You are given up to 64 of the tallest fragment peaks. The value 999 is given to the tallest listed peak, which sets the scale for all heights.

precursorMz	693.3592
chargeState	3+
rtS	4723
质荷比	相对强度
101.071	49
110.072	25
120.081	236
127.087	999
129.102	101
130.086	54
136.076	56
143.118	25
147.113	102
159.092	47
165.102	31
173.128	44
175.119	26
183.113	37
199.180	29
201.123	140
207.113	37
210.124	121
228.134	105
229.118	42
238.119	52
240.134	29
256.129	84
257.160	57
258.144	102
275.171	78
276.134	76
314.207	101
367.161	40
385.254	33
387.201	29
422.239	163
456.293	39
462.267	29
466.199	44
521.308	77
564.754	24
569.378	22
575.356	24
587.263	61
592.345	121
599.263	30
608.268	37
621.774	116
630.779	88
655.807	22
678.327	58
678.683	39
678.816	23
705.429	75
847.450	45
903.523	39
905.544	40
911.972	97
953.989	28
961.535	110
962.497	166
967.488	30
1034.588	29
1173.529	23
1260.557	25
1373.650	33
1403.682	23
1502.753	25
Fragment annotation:
147.11: y1
275.17: y2
422.24: y3
521.31: y4
592.35: y5
705.43: y6
905.54: y8
1034.59: y9
847.45: y14 2+
911.97: y15 2+
962.50: y16 2+
256.13: b2
466.20: b7 2+
1173.53: b9
587.26: b9 2+
1260.56: b10
630.78: b10 2+
129.10: y1-H2O
130.09: y1-NH3
257.16: y2-H2O
258.14: y2-NH3
953.99: y16-NH3 2+
238.12: b2-H2O
367.16: b3-H2O
621.77: b10-H2O 2+
127.09: a1
228.13: a2
173.13: internal-SL-CO
183.11: internal-SL-H2O
201.12: internal-SL
276.13: internal-FQ
314.21: internal-SLI
387.20: internal-TER
101.07: Q immonium
120.08: F immonium
Top hit: (cam)-PTETERC(cam)IESLIAVFQK (0.80)

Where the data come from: The study's record names Homo sapiens and Mus musculus. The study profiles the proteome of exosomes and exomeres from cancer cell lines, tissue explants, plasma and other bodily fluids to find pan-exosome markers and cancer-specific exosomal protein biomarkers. Conditions of this sample: strain: 4T1 (breast cancer cell line); material: exosomes from cell culture supernatant; extract: sequential ultracentrifugation, tryptic digest. The digestion used trypsin. Ions fragmented via HCD.